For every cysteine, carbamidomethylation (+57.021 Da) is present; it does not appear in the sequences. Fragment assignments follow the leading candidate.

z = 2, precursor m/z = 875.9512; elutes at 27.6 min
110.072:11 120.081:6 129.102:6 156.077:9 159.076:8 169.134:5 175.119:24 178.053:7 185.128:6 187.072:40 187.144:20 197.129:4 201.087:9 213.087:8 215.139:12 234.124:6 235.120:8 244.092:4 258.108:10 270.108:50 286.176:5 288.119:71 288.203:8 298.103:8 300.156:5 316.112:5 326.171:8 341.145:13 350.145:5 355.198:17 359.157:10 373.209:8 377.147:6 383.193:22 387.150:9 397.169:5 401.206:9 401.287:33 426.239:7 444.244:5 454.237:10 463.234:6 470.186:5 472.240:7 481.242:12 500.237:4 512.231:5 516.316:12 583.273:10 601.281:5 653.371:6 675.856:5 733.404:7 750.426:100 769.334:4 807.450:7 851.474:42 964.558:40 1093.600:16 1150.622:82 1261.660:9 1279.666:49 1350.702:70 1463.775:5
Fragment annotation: y1 (175.119), y2 (288.203), y3 (401.287), y4 (516.316), y5 (653.371), y6 (750.426), y7 (851.474), y8 (964.558), y9 (1093.600), y10 (1150.622), y11 (1279.666), y12 (1350.702), y12²⁺ (675.856), y13 (1463.775), b2 (187.072), b3 (288.119), b4 (401.206), b5 (472.240), b6 (601.281), y6-NH3 (733.404), y11-H2O (1261.660), b3-H2O (270.108), b4-H2O (383.193), b6-H2O (583.273), b8-H2O (769.334), a2 (159.076), a4 (373.209), a5 (444.244), internal IA (185.128), internal TI-CO (187.144), internal TI-H2O (197.129), internal AE (201.087), internal TI (215.139), internal PH (235.120), internal AEG (258.108), internal TIA (286.176), internal EGE-H2O (298.103), internal GEL (300.156), internal EGE (316.112), internal PHD (350.145), internal AEGE (387.150), internal PHDI (463.234), H immonium (110.072)
Assignment: GETIAEGELTPHDILR (confidence 99%)
Modified residues: none
Chemical formula: C75H123N21O27
Calculated mass: 1749.8897 Da
Share of listed intensity explained: 85%
Bonds covered: 14 of 15
Precursor neutral mass: 1749.888 Da

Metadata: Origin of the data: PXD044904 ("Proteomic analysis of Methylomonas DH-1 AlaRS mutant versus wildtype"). The sample originates from Methylomonas sp. Conditions of this sample: strain: DH-1; material: cells; medium: nitrate mineral salts medium with 20% methane. Proteolysis: trypsin. Spectra were acquired by HCD fragmentation; the instrument was Q Exactive Plus.